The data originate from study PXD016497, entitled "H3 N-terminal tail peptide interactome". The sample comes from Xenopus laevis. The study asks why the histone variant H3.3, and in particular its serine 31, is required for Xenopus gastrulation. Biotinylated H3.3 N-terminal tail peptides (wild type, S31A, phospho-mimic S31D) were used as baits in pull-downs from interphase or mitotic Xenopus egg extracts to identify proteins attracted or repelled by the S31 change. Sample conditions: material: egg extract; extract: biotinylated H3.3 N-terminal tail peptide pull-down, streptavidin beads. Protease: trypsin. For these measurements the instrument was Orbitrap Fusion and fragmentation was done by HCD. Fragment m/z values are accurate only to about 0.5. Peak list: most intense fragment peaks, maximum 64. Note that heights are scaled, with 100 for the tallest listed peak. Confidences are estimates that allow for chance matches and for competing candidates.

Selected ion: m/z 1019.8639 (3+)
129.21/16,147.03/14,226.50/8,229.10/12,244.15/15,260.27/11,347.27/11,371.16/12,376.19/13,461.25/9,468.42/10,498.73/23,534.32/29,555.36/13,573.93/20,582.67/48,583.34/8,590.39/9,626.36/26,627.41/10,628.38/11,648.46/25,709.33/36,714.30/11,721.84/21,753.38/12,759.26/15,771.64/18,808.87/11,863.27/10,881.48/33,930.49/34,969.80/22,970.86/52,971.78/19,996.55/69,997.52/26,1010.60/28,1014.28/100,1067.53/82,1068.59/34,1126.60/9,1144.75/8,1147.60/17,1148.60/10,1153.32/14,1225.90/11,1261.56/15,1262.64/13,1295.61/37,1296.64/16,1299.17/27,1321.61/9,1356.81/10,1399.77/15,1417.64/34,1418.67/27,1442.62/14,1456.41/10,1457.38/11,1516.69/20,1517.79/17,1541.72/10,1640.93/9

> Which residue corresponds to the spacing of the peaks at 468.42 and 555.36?
For a gap of 86.94, the match is serine (S), with residue mass 87.03.

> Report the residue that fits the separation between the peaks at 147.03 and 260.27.
The gap comes to 113.24. The residue that fits is leucine or isoleucine (L/I), residue mass 113.08.

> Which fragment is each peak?
y1 +K (147.03), y2 +L (260.27), y3 +S (347.27), y4 +N (461.25), y5 +E (590.39), y6 +Y (753.38), y8 +EK (1010.60), y10 +NH (1261.56), y12 +GV (1417.64), y12^2 (709.33), y13 +V (1516.69), y14^2 +V (808.87), b4 (468.42), b5 +S (555.36), b6 +A (626.36), b10 (996.55), b10^2 (498.73), b11 +A (1067.53), b11^2 (534.32), b13^2 +PM (648.46), b14 +F (1442.62), b14^2 (721.84), b15 +V (1541.72), b15^2 (771.64), b16 +V (1640.93), b22^2 (1153.32), b24^2 +YE (1299.17), b26^2 +NS (1399.77), b27^2 +L (1456.41), b12^2 or y15-H2O^3 (582.67), y7 or b9 (881.48), y9 or b12-NH3 (1147.60), b13 or y24^2 (1295.61), b6 M+1 (627.41), b10 M+1 (997.52), b11 M+1 (1068.59), y10 M+1 (1262.64), y12 M+1 (1418.67), y13 M+1 (1517.79)

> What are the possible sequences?
  RVVISAPSADAPMFVVGVNHEKYENSLK (prob. 0.99)

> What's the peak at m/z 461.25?
What appears at m/z 461.25 is y4, namely the last 4 residues (NSLK), charge 1+.

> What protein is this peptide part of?
Glyceraldehyde-3-phosphate dehydrogenase (gapdh, P51469), residues 116 to 143; it is shared, with other genes numbering 1.

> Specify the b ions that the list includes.
b4, b5, b6, b10, b11, b13, b14, b15, b16, b22, b24, b26 and b27.

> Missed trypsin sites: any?
Yes; the enzyme missed 2, after R1 and K22.